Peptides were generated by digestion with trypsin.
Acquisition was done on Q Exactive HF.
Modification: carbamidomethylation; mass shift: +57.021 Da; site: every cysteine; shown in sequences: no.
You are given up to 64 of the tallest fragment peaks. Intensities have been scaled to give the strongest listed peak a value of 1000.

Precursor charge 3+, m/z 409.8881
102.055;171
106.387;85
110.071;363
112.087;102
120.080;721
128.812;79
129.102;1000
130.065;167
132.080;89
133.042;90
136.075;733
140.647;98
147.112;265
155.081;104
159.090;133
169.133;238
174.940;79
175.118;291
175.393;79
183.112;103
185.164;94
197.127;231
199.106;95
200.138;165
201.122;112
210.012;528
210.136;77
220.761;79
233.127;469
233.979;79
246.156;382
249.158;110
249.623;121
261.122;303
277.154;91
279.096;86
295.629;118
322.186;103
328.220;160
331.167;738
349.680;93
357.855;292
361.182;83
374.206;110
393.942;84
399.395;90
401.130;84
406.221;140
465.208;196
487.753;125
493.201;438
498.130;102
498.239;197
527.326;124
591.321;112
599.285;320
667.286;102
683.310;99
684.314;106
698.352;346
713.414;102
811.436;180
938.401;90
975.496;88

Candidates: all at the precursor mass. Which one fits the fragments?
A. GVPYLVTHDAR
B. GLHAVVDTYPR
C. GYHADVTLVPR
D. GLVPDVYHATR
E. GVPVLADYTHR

A, that is, GVPYLVTHDAR. Matching b and y ions: 11 for A, 1 for B, 1 for C, 1 for D and 2 for E.

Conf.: very high
Annotation: 110.07 = H immonium, 112.09 = R-NH3 immonium, 129.10 = a2, 136.08 = Y immonium, 175.12 = y1, 246.16 = y2, 249.62 = y4++, 349.68 = y6++, 357.86 = y9+++, 361.18 = y3, 374.21 = internal PYL, 406.22 = y7++, 487.75 = y8++, 498.24 = y4, 599.29 = y5, 698.35 = y6, 811.44 = y7